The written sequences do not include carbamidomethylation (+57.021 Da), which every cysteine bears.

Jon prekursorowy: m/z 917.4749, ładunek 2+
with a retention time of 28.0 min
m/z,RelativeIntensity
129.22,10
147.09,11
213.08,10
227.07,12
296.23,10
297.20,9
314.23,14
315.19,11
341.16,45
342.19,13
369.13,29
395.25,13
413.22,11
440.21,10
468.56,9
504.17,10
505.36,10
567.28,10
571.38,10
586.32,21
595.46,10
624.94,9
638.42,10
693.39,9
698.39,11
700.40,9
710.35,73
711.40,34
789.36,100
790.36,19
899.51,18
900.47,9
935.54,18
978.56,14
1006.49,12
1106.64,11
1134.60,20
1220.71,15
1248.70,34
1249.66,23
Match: RVIPEDGPAAQNPENVK
Reliability: 99%
Molecular formula: C78H128N24O27 | Error: -1.5 ppm | Share of listed intensity explained: 58% | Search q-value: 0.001 | Measured neutral mass: 1832.935 Da | Cleavage: one end was not made by the enzyme | Residues whose order the peaks leave open: R1-I3, P4-E5, G7-A9, P13-V16
Explained peaks:
710.35: b6
341.16: a3
711.40: b6 isotope
1248.70: b12
369.13: b3
1249.66: b12 isotope
586.32: y5
1134.60: b11
935.54: b9
899.51: y8
978.56: a10
1006.49: b10
1106.64: a11 or y11-18
147.09: y1
129.22: a1
595.46: b5
567.28: a5
900.47: y8 isotope
624.94: b12(2+)
700.40: y6
693.39: b6-17

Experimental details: In terms of species, the sample is from Homo sapiens. Conditions of this sample: run type: fraction series; strain: HCCLM3; material: cultured cells; health: hepatocellular carcinoma; medium: DMEM with 10% fetal bovine serum; extract: whole-cell lysate tryptic peptides, high-pH reversed-phase fractionated; fraction: 2. The protease here was trypsin. Measured on Q Exactive HF (HCD). Fragments were measured at unit resolution, so match them within 0.5 m/z.